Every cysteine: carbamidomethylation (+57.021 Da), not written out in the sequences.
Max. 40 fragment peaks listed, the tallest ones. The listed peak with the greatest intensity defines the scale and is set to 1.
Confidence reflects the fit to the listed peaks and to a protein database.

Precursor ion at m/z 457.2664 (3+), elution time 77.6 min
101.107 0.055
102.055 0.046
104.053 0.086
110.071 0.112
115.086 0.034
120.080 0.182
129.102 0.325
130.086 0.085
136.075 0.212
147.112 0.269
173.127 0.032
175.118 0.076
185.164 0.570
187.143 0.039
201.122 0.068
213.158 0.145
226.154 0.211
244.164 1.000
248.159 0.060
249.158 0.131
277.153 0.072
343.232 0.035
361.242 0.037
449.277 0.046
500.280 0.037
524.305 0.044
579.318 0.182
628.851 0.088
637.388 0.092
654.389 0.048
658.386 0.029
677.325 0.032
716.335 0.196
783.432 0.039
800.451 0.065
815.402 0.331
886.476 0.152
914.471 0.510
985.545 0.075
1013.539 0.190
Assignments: 101.107 = K immonium, 102.055 = E immonium, 104.053 = M immonium, 129.102 = y1-H2O, 130.086 = y1-NH3, 147.112 = y1, 185.164 = a2, 213.158 = b2, 226.154 = y2-H2O, 244.164 = y2, 343.232 = y3, 449.277 = y8 2+, 579.318 = y10 2+, 628.851 = y11 2+
Candidates, best first:
1) IVMELRADVVPK, probability 99%
Calculated monoisotopic mass: 1368.7799 Da
Cleavages seen: 6 of 11
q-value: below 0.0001
Measured neutral mass: 1368.777 Da
Residues whose order the peaks leave open: M3-E4, L5-V9

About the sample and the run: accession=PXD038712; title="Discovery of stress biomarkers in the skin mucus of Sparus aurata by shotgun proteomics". The sample is from Sparus aurata. Conditions of this sample: material: skin mucus; treatment: hypoxia. Peptides were produced with trypsin as the protease. Analysis was carried out on Q Exactive.